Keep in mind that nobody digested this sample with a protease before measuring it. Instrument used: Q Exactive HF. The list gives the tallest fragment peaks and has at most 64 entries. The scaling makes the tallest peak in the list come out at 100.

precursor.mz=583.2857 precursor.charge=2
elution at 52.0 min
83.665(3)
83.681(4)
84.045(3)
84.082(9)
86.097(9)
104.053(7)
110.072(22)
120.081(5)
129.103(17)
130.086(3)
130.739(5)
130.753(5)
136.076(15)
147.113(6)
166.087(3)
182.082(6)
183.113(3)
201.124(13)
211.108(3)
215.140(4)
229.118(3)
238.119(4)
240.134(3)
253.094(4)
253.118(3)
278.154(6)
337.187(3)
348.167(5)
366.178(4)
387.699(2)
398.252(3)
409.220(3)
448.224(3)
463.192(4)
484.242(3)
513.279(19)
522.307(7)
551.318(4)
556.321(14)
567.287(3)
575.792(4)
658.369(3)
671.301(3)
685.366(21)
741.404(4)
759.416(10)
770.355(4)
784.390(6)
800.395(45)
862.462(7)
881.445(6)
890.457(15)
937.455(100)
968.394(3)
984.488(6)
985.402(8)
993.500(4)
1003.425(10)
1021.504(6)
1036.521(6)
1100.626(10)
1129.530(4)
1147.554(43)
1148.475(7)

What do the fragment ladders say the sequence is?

The precursor at m/z 583.2857 with charge 2+ has a neutral mass of 1164.557 Da.

y-ion series, C-terminus onward, starting at 19.018 (water plus a proton):
y1 182.082: +163.064 = Y
y2 253.118: +71.036 = A
y3 409.220: +156.102 = R
y4 522.307: +113.087 = L/I
y5 685.366: +163.059 = Y
y6 800.395: +115.029 = D
y7 937.455: +137.060 = H
y8 1036.521: +99.066 = V
MH+ - last y ion: 129.04 = E

For the b series, read from the N-terminus and start from a proton (1.007):
b2 229.118: +228.111 = a gap that may be D + L/I, or E + V, or M + P (this step gives no order)
b3 366.178: +137.060 = H
b? 984.488: +618.310 = a gap, left open
Gap from the last b ion to MH+ - H2O: 163.07 = Y

EVHDYIRAY is the matched peptide, and its calculated mass is 1164.556 Da. The ladders do not distinguish L from I.

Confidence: 99%
Interpreted peaks: 84.045 = imm E-H2O, 86.097 = imm L/I, 110.072 = imm H, 136.076 = imm Y, 182.082 = y1, 201.124 = a2, 211.108 = b2-H2O, 229.118 = b2, 253.094 = internal HD, 253.118 = y2, 348.167 = b3-H2O, 366.178 = b3, 409.220 = y3, 448.224 = b7-H2O²⁺, 463.192 = b4-H2O, 522.307 = y4, 685.366 = y5, 800.395 = y6, 937.455 = y7, 984.488 = b8, 1036.521 = y8